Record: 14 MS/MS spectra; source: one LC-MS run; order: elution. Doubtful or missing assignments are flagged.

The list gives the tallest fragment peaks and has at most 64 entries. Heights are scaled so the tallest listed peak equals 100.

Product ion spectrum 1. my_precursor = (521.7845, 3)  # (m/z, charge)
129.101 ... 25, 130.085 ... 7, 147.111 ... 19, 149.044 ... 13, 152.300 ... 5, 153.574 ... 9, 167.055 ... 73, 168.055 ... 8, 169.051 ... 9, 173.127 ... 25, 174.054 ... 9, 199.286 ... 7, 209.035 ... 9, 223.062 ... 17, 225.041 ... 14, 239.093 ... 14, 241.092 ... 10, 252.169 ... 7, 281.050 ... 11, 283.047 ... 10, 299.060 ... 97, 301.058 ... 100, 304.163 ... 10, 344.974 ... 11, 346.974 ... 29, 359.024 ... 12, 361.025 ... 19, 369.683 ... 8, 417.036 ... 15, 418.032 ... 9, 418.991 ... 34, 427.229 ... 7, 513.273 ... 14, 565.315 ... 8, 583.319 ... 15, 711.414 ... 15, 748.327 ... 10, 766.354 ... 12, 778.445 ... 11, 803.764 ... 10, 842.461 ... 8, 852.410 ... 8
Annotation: nothing assigned
Candidate: none found

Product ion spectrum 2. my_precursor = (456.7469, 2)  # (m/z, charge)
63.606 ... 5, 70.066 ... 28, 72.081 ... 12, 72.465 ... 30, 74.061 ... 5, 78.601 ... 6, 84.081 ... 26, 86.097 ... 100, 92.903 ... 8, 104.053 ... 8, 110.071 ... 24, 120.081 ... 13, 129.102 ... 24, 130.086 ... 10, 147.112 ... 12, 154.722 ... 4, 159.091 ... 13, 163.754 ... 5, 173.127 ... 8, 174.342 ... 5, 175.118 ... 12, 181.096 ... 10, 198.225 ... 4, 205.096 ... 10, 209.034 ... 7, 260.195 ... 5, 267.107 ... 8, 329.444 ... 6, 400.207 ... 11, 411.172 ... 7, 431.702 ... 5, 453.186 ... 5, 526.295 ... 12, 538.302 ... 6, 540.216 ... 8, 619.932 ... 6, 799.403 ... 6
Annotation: y_1 +K 147.112 | y_2 +I 260.195 | y_4 +HE 526.295 | y_6 +SW 799.403 | y_6++ 400.207 | y_1-H2O 129.102 | y_1-NH3 130.086 | a_2 173.127 | HE internal 267.107 | SWH internal 411.172 | WHE internal 453.186 | SWHE internal 540.216 | immonium K-NH3 84.081 | immonium L/I 86.097 | immonium H 110.071 | immonium W 159.091
Candidate: LSWHEIK, moderate

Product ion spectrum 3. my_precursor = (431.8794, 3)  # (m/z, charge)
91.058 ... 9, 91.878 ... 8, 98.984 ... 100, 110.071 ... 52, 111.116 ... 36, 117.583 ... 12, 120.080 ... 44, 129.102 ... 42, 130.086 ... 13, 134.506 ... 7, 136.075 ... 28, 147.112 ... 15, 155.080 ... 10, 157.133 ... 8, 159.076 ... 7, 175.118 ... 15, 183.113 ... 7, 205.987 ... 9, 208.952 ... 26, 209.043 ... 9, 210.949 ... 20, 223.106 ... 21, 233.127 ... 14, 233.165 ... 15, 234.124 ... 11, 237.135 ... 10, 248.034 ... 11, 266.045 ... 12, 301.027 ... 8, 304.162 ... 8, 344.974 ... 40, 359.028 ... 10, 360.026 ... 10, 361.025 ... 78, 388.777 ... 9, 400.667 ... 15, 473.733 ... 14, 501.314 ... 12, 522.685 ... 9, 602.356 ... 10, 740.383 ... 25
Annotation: nothing assigned
Candidate: no reliable match

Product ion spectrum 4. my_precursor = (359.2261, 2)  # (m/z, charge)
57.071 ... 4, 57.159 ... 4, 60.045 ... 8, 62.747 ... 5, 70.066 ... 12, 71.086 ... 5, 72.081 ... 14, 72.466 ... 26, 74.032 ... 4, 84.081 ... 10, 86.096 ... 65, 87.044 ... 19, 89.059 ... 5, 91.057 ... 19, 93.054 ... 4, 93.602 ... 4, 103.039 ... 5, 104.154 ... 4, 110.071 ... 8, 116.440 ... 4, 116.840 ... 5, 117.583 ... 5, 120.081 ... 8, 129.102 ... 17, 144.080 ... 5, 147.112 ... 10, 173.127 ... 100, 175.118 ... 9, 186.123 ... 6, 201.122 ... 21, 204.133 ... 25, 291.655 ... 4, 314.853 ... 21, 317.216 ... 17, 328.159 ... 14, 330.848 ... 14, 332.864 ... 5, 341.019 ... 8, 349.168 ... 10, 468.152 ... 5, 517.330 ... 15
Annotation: y_1 +K 147.112 | y_2 +G 204.133 | y_3 +L 317.216 | y_5 +SL 517.330 | b_2 +SL 201.122 | y_1-H2O 129.102 | y_2-H2O 186.123 | a_1 60.045 | a_2 173.127 | immonium K-NH3 84.081 | immonium L/I 86.096
Candidate: SLSLLGK, weak

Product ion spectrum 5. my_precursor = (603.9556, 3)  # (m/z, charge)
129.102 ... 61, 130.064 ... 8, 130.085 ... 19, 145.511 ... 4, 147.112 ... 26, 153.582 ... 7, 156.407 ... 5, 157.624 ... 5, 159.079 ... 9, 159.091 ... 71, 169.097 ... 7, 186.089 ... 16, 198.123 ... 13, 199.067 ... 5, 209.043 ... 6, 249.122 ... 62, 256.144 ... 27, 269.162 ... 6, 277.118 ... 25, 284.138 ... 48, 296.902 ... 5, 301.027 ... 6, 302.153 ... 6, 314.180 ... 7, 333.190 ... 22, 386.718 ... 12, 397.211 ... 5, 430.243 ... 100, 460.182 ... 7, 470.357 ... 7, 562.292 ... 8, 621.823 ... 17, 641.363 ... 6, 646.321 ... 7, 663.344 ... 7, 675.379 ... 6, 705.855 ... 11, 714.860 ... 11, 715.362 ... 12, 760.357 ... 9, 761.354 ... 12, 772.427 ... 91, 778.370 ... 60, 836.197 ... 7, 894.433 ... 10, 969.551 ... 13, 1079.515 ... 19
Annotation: nothing assigned
Candidate: none found
Seems to contain ions of: KGQTFTDPWK, charge 2, m/z 604.31; its peaks: y_1 147.112 | b_3 314.180 | y_2 333.190 | y_3 430.243 | y_5 646.321 | b_6 663.344 | b_7 778.370 | y_7 894.433 | y_9 1079.515

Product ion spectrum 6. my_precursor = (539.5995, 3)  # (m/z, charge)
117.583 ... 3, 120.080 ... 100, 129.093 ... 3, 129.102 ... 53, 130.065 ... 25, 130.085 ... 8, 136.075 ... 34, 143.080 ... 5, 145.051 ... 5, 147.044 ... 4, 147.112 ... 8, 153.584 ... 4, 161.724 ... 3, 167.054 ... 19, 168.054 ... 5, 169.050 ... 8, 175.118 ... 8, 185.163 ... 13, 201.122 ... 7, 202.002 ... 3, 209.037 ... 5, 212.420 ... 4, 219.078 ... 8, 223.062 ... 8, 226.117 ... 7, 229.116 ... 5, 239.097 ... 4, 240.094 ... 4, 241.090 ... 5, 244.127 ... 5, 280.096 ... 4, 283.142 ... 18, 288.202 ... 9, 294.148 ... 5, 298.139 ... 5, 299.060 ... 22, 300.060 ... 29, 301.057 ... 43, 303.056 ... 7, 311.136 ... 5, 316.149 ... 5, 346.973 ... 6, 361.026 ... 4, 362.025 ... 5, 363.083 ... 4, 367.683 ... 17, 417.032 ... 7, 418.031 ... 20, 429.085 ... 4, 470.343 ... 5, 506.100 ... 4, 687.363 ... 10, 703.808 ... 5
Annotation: nothing assigned
Candidate: no reliable match

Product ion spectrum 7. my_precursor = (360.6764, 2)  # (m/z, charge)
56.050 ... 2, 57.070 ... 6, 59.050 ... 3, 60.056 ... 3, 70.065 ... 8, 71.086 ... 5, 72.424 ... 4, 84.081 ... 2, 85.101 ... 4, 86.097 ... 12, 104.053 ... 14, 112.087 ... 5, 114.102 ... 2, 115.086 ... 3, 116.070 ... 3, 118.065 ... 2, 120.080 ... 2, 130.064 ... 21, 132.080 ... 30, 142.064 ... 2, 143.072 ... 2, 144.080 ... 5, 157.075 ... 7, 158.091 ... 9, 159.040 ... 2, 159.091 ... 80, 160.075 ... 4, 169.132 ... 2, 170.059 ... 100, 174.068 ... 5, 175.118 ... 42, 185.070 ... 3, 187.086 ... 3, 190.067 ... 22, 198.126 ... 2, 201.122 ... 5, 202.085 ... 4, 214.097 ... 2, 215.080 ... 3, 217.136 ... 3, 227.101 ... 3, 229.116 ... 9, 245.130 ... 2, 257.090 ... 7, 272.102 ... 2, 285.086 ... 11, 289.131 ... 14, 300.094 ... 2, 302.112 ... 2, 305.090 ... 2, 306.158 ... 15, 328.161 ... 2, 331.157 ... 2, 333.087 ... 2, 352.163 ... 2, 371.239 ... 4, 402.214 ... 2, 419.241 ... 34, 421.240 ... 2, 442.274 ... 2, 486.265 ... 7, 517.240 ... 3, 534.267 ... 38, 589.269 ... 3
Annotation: nothing assigned
Candidate: no peptide assigned

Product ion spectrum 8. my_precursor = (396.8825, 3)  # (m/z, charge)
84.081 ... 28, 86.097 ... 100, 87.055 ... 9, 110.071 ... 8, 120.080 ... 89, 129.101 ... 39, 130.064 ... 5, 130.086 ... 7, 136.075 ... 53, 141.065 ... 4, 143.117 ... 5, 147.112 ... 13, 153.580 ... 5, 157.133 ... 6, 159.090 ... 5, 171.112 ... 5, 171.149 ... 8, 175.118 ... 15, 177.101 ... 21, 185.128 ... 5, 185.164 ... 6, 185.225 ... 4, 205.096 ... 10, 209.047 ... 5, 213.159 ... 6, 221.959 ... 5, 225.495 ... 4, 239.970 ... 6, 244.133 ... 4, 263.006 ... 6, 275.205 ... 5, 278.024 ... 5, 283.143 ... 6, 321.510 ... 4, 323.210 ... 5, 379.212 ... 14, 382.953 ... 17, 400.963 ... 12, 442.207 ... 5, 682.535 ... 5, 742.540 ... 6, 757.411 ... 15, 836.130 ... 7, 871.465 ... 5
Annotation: y_1 +R 175.118 | y_6 757.411 | y_6++ 379.212 | y_7 +N 871.465 | b_2 +LG 171.112 | a_2 143.117 | GF-CO internal 177.101 | GF internal 205.096 | immonium K-NH3 84.081 | immonium L/I 86.097 | immonium N 87.055 | immonium F 120.080
Candidate: LGFNPEDLKR, weak

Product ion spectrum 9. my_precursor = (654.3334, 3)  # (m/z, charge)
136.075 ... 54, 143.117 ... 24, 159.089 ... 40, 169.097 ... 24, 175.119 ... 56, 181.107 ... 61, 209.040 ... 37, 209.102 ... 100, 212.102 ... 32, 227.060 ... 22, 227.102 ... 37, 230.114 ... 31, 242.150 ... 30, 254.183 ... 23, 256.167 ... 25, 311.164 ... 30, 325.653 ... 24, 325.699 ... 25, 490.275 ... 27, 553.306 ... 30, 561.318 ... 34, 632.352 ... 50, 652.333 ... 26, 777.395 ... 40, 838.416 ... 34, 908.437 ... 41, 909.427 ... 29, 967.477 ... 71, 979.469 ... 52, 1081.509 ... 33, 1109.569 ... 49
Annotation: nothing assigned
Candidate: unidentified

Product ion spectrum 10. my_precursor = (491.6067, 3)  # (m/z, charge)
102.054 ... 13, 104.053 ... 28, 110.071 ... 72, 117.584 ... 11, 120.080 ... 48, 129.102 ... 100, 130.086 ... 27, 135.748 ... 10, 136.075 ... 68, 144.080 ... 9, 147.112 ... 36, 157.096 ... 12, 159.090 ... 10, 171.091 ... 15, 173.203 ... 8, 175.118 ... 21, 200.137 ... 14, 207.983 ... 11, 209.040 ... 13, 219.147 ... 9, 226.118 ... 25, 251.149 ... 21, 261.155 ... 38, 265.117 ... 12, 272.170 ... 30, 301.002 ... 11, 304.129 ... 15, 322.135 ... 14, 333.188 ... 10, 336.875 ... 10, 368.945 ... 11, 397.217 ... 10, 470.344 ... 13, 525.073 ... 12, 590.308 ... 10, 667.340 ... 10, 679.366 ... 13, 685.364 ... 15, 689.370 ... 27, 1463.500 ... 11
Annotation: y_1 +K 147.112 | y_2 +N 261.155 | y_5 +TEV 590.308 | y_6 +V 689.370 | b_2 +VG 157.096 | y_1-NH3 130.086 | a_2 129.102 | LH internal 251.149 | TY internal 265.117 | GTY-H2O internal 304.129 | GTY internal 322.135 | immonium E 102.054 | immonium H 110.071 | immonium Y 136.075
Candidate: VGTYLHLVTEVNK, moderate

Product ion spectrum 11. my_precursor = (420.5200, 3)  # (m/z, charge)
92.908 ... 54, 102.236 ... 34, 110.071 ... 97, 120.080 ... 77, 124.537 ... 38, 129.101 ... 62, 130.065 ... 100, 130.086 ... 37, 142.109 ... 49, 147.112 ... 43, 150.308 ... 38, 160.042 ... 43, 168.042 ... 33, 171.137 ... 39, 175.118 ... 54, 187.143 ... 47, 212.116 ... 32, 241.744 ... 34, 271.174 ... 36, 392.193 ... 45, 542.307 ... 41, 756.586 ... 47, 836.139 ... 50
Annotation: nothing assigned
Candidate: unknown

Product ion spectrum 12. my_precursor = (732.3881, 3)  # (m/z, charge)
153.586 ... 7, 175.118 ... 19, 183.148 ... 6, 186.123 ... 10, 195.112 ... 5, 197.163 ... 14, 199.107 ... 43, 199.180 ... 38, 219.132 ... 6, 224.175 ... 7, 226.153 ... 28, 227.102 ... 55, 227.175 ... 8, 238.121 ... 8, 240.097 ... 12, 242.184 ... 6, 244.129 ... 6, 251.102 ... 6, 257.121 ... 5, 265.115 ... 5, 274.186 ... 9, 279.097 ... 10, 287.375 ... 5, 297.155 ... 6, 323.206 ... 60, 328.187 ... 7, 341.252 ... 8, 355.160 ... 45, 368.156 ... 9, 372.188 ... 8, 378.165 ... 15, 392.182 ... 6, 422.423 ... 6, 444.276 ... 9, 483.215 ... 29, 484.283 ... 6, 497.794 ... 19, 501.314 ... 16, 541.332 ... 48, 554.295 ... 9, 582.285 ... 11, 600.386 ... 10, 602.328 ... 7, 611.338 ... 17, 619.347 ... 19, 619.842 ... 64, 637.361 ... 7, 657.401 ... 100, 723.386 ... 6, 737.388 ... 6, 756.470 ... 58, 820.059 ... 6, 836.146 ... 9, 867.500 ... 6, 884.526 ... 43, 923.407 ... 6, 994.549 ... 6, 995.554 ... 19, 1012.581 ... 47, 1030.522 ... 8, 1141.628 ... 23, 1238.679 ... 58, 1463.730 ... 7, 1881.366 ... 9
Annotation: nothing assigned
Candidate: unknown
Seems to contain ions of: LIPEQQVGVNIVR, charge 2, m/z 732.93; its peaks: y_1 175.118 | b_2 227.175 | y_2 274.186 | y_4 501.314 | y_5 600.386 | y_6 657.401 | y_7 756.470 | y_8 884.526 | y_10 1141.628 | y_11 1238.679

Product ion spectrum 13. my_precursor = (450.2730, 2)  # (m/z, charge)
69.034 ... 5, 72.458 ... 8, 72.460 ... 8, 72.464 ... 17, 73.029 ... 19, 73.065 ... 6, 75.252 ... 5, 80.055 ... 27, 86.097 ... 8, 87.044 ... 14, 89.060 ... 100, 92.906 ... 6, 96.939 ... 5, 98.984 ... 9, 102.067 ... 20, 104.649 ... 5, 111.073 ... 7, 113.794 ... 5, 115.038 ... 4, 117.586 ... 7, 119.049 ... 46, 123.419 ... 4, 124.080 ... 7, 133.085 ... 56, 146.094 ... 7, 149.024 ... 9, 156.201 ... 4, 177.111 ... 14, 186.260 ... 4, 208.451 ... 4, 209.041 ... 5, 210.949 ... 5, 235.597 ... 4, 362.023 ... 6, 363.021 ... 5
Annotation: nothing assigned
Candidate: no reliable match

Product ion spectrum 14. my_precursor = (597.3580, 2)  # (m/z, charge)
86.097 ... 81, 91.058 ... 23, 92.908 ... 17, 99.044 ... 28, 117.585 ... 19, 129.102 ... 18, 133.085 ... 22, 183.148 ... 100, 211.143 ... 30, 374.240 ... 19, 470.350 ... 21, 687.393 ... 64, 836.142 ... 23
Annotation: y_4 374.240 | y_1-H2O 129.102 | immonium L/I 86.097
Candidate: KQAAPRAPGGLK, weak

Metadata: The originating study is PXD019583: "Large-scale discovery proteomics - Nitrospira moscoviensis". In terms of species, the sample is from Nitrospira moscoviensis. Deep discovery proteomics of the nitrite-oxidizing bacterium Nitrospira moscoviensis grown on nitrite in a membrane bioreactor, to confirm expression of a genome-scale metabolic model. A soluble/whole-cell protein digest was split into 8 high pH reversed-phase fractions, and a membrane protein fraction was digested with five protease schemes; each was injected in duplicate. Conditions of this sample: run type: fraction series; strain: M-1; genome: NZ_CP011801.1; material: cells; medium: NOB mineral salts medium with nitrite; setting: membrane bioreactor, steady state; extract: soluble protein fraction, high pH reversed-phase fractionated; fraction: high pH fraction 5. Digest: trypsin. Instrument of acquisition: Q Exactive.